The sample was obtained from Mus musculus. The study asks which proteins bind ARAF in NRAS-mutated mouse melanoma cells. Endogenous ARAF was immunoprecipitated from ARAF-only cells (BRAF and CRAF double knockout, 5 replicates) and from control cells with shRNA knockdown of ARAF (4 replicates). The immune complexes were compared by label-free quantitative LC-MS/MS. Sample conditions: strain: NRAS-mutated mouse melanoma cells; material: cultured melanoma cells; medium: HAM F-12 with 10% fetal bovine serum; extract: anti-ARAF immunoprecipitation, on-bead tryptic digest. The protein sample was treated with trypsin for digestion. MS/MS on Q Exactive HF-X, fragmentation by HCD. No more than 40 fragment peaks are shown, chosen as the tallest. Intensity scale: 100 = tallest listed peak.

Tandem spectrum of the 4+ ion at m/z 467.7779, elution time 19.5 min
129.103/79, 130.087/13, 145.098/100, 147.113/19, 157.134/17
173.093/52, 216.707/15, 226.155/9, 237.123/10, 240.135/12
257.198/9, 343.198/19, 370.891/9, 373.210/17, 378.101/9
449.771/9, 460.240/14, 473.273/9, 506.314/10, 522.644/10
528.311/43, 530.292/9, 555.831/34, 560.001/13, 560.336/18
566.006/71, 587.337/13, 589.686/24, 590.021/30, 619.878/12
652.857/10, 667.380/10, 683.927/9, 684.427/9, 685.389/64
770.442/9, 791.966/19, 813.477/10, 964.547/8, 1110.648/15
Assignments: 147.113 -> y1 +K; 460.240 -> y4 +SPE; 685.389 -> y6 +PK; 343.198 -> y6²⁺; 813.477 -> y7 +K; 1110.648 -> y10 +PTV; 555.831 -> y10²⁺; 370.891 -> y10³⁺; 619.878 -> y11²⁺ +K; 683.927 -> y12²⁺ +K; 791.966 -> y14²⁺ +SE; 566.006 -> y15³⁺ +L; 589.686 -> y16³⁺ +A; 173.093 -> b2 +TA; 373.210 -> b4 +LS; 528.311 -> b10²⁺; 129.103 -> y1-H2O; 130.087 -> y1-NH3; 667.380 -> y6-H2O; 145.098 -> a2; 226.155 -> internal KP; 257.198 -> internal KK; 473.273 -> internal SEKK; 590.021 -> y16³⁺ iso1; 684.427 -> y12²⁺ iso1
Call: TALSEKKPTVKPKSPEK
Match confidence: 0.99
Mods: none | Elemental formula: C83H146N22O26 | Calculated mass: 1867.0779 Da | Error: +2.5 ppm | Intensity explained: 80% | Protein: HECT domain E3 ubiquitin protein ligase 4 (Hectd4, E9Q2E4) | Measured neutral mass: 1867.082 Da